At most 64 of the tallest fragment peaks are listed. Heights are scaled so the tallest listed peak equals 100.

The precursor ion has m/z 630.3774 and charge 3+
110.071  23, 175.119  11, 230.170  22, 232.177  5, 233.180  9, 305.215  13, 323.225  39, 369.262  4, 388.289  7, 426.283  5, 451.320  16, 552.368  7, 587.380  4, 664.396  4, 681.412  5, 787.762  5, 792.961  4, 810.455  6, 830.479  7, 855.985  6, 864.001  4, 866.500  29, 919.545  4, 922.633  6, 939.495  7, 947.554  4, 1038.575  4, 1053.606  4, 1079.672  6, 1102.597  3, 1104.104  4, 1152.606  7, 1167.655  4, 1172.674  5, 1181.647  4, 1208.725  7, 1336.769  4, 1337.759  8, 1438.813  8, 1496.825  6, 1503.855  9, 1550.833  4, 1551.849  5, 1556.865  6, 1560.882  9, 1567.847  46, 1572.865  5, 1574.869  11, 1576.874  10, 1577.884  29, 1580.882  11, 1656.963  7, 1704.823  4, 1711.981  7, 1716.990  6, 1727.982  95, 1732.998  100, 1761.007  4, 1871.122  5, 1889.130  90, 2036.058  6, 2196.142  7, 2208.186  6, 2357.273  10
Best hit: (+304.21)-K(+304.21)NLDEETK(+304.21)
Confidence in the match: fairly high, 90%
Modified residues: a TMTpro tag on the N-terminus, a TMTpro tag on K1 and a TMTpro tag on K8
Cleavages seen: 6 of 7
Organism: Rattus norvegicus
Order not shown by the fragments: L3-D4
Ions assigned:
mz,ion
305.215,cleaved tag
369.262,b1 2+
426.283,b2 2+
451.320,y1
552.368,y2
681.412,y3
810.455,y4
1038.575,y6
1079.672,b4
1152.606,y7
1208.725,b5
1337.759,b6
1438.813,b7
1889.130,precursor

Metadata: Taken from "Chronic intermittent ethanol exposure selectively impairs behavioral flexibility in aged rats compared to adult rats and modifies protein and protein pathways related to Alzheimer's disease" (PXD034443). Taxonomy: Rattus norvegicus. Sample conditions: material: hippocampus; time: young adult (8 weeks old at start); tmt mix: ethanol gavage and water gavage rats; fraction: 2. The digest was prepared with trypsin. Acquisition instrument: Q Exactive HF.